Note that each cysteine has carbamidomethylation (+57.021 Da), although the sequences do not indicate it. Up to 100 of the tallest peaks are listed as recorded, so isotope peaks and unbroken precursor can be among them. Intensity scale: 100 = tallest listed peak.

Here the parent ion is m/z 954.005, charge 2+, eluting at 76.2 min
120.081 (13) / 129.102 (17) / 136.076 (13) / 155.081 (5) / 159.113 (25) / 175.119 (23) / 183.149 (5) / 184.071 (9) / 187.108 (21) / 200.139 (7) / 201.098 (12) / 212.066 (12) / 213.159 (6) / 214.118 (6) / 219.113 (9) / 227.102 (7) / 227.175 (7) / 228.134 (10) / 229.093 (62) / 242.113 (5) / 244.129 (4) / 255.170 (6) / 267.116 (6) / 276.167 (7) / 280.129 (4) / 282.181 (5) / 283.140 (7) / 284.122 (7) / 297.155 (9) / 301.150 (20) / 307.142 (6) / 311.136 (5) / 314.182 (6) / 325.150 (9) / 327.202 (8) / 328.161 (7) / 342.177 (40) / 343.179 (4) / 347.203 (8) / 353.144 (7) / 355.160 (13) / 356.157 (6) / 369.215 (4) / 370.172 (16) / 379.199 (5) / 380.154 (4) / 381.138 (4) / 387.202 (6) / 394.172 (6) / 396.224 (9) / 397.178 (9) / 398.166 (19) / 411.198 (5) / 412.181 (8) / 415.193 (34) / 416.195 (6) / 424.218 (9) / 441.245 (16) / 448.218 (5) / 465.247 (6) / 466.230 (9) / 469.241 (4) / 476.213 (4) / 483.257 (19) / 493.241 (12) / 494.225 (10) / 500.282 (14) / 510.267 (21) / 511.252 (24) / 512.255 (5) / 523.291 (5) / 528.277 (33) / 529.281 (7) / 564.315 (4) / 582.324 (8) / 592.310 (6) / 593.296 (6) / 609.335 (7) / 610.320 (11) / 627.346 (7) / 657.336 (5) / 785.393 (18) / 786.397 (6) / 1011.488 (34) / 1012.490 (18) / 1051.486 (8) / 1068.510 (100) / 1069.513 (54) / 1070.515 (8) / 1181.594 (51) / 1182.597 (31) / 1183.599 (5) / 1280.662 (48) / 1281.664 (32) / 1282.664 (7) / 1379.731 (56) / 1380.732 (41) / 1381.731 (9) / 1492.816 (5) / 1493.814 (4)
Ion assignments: 175.119 [y1], 276.167 [y2], 347.203 [y3], 510.267 [y4], 657.336 [y5], 785.393 [y6], 1011.488 [y8], 1068.510 [y9], 1181.594 [y10], 1280.662 [y11], 1379.731 [y12], 1492.816 [y13], 187.108 [b2], 301.150 [b3], 415.193 [b4], 528.277 [b5], 627.346 [b6], 493.241 [y4-NH3], 1051.486 [y9-NH3], 283.140 [b3-H2O], 284.122 [b3-NH3], 398.166 [b4-NH3], 511.252 [b5-NH3], 609.335 [b6-H2O], 610.320 [b6-NH3], 159.113 [a2], 387.202 [a4], 500.282 [a5], 155.081 [internal GP], 200.139 [internal NI-CO], 201.098 [internal NN-CO], 213.159 [internal IV], 214.118 [internal VN], 227.102 [internal PE], 228.134 [internal NI], 229.093 [internal NN], 327.202 [internal NIV], 328.161 [internal VNN], 342.177 [internal NNI], 355.160 [internal PEQ], 412.181 [internal GPEQ], 441.245 [internal VNNI], 120.081 [F immonium], 136.076 [Y immonium], 343.179 [internal NNI M+1], 416.195 [b4 M+1], 512.255 [b5-NH3 M+1], 529.281 [b5 M+1], 786.397 [y6 M+1], 1012.490 [y8 M+1], 1069.513 [y9 M+1], 1070.515 [y9 M+2], 1182.597 [y10 M+1], 1183.599 [y10 M+2], 1281.664 [y11 M+1], 1282.664 [y11 M+2], 1380.732 [y12 M+1], 1381.731 [y12 M+2], 1493.814 [y13 M+1]
Peptide candidates:
  SVNNIVVLGPEQFYATR | 0.99
Modifications: none; Elemental formula: C86H135N23O26; Calculated monoisotopic mass: 1905.9949 Da; Intensity explained: 79%; Bonds covered: 14 of 16; Order not fixed by the main ion series: S1-V2, P10-E11

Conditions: The digestion used trypsin. Recorded on Q Exactive.